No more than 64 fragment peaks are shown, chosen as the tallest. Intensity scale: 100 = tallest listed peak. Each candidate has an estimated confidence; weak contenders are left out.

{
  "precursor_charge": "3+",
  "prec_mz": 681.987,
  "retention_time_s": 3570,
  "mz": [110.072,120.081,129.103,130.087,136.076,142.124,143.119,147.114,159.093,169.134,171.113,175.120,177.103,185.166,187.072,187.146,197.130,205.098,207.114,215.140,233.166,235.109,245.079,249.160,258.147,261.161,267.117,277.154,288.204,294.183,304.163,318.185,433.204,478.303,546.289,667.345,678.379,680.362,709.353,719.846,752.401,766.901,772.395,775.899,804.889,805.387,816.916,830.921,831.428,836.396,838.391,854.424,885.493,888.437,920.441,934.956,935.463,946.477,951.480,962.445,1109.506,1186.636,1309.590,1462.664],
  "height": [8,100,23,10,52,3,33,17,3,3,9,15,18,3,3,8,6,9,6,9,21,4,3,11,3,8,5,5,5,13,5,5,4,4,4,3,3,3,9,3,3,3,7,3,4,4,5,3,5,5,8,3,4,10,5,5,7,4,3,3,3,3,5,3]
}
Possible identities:
1) GFDEEIRDFVGEQM(ox)SLR (0.90)
PTMs: oxidation on M14
Chemical formula: C87H134N24O31S
Cleavages seen: 5 of 16
Precursor neutral mass: 2042.939 Da
Stretches of unproven order: G1-F2, D3-F9, G11-S15
Fragment assignments:
| m/z | ion |
|---|---|
| 120.081 | immonium F |
| 175.120 | y1 |
| 177.103 | a2 |
| 205.098 | b2 |
| 288.204 | y2 |
| 772.395 | y7-CH4SO |
| 836.396 | y7 |
| 888.437 | y15-CH4SO(2+) |
| 920.441 | y15(2+) |
| 935.463 | y8 |
| 1109.506 | b9 |

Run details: The sample was digested using trypsin. Fragmentation: HCD.